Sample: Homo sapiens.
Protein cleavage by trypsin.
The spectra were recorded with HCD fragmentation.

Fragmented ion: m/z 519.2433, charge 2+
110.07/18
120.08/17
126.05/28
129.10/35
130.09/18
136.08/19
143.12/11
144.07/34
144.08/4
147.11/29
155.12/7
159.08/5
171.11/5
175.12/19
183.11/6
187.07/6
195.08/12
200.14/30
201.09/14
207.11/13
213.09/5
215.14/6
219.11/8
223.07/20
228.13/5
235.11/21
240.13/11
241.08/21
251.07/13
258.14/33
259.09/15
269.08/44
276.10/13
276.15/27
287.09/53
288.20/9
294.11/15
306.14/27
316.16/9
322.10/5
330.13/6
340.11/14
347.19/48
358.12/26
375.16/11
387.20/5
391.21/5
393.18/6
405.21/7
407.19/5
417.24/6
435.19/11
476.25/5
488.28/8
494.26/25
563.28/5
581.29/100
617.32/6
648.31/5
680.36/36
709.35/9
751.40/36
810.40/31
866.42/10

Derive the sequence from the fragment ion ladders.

Since the precursor at m/z 519.2433 has charge 2+, its neutral mass is 1036.472 Da.

y-ion series, C-terminus onward, starting at 19.018 (water plus a proton):
y1 147.11: +128.09 = K
y2 276.15: +129.04 = E
y3 347.19: +71.04 = A
y4 494.26: +147.07 = F
y5 581.29: +87.03 = S
y6 680.36: +99.07 = V
y7 751.40: +71.04 = A
y8 866.42: +115.02 = D
Last y -> MH+ (whole peptide): 171.06 = tentatively G + N, order unknown

b series (read from the N-terminus; start 1.007, a proton):
b? 287.09: +286.08 = a gap, left open
b? 358.12: +71.03 = A

Partial sequence: {171.06}DAVSFAEK.

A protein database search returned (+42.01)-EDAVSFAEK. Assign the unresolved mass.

The gap of 171.06 is (+42.01)-E, calculated 171.053.
The whole peptide comes to 1036.471 Da, against 1036.472 measured.

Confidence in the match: 99%
Fragment assignments: {"581.29": "y5", "287.09": "b2", "347.19": "y3", "269.08": "b2-H2O", "680.36": "y6", "751.40": "y7", "129.10": "y1-H2O", "144.07": "a1", "258.14": "y2-H2O", "147.11": "y1", "276.15": "y2", "306.14": "int SFA", "358.12": "b3", "494.26": "y4", "235.11": "int SF", "130.09": "y1-NH3", "120.08": "Imm-F", "259.09": "a2", "340.11": "b3-H2O", "201.09": "int AE", "207.11": "int SF-CO", "143.12": "int AV-CO", "435.19": "int SFAE", "866.42": "y8", "219.11": "int FA", "405.21": "int AVSF", "187.07": "int DA", "330.13": "a3", "171.11": "int AV", "476.25": "y4-H2O", "563.28": "y5-H2O", "159.08": "int DA-CO"}